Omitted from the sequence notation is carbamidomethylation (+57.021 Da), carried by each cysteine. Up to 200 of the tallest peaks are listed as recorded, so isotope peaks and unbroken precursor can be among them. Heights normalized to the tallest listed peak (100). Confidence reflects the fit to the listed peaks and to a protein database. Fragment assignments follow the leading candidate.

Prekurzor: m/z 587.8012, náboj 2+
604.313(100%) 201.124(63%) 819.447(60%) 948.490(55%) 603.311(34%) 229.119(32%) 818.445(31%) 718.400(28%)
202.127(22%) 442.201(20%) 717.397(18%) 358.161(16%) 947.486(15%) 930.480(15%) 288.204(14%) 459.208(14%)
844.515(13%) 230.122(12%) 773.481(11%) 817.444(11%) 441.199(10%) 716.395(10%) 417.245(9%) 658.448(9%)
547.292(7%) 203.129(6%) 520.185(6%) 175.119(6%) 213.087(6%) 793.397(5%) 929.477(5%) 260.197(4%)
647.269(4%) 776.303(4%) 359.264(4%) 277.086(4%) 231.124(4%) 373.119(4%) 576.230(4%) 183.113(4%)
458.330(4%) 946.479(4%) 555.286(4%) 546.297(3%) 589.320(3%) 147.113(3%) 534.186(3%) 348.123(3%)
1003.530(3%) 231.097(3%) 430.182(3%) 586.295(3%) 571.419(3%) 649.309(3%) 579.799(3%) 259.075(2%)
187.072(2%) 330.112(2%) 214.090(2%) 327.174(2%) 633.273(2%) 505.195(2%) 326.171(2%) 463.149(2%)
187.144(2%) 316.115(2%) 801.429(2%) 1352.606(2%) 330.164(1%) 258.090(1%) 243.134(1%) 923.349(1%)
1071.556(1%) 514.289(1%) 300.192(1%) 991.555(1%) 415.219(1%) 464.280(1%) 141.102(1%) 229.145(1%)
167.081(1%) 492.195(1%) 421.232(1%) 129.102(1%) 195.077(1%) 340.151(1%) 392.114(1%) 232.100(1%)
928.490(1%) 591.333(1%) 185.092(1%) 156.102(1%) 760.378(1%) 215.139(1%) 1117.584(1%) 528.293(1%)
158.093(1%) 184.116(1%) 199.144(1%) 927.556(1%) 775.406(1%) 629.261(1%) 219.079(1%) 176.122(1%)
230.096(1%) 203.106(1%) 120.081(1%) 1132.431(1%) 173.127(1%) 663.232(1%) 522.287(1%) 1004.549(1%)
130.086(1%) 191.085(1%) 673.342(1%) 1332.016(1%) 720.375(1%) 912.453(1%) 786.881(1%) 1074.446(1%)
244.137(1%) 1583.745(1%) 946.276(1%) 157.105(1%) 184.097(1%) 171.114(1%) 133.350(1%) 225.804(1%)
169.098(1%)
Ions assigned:
175.119 y1 +R
288.204 y2 +L
417.245 y3 +E
603.311 y5 +GE
716.395 y6 +I
817.444 y7 +T
946.479 y8 +E
229.119 b2 +DL
358.161 b3 +E
459.208 b4 +T
158.093 y1-NH3
340.151 b3-H2O
441.199 b4-H2O
201.124 a2
330.164 a3
316.115 GEE internal
176.122 y1 M+1
202.127 a2 M+1
203.129 a2 M+2
230.122 b2 M+1
231.124 b2 M+2
Possible peptides:
1. DLETIGEELR - firm
Formula: C49H83N13O20
Bond coverage: 7 of 9
Precursor neutral mass: 1173.588 Da
Residues the ladder does not order: D1-L2, G6-E7

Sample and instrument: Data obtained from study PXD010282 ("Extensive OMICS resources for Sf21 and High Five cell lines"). The study's record names Spodoptera frugiperda and Trichoplusia ni. Sample conditions: strain: High Five; material: cells; extract: tryptic peptides, high pH reversed-phase prefractionated; method: MaxQuant Andromeda peak list, HCD FTMS. The peptides result from digestion with trypsin. Charge deconvolution was applied to those fragments whose charge was readable.